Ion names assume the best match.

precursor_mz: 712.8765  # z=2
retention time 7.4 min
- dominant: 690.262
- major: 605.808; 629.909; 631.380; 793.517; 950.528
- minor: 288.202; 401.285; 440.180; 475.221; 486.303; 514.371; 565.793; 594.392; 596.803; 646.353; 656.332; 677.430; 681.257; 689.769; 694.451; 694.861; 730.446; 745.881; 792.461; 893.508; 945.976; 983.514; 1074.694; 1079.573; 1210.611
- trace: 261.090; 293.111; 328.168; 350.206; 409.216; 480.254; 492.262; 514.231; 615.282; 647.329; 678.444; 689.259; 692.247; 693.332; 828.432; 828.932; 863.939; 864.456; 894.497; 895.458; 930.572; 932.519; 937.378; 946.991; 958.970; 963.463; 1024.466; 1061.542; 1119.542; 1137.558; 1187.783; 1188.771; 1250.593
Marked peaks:
y2 +LR	288.20
y3 +I	401.29
y4 +L	514.37
y5 +Y	677.43
y6 +D	792.46
y7 +T	893.51
y8 +G	950.53
y9 +E	1079.57
y10 +M	1210.61
y10 2+	605.81
y11 2+ +T	656.33
b4	475.22
b9	1024.47
b10 +I	1137.56
y8-H2O	932.52
y10-H2O 2+	596.80
y11-H2O 2+	647.33
b3-H2O	328.17
b5-H2O	514.23
b6-H2O	615.28
b10-H2O	1119.54
Matches:
#1 ITMEGTDYLILR: 0.99
Mods: none; Elemental formula: C63H105N15O20S; Mass error: +0.2 ppm; Cleavages seen: 10 of 11; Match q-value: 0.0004; Precursor neutral mass: 1423.738 Da

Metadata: Enzymatic digestion was performed using trypsin. Tandem mass spectra were obtained on LTQ Orbitrap Velos by means of CID fragmentation.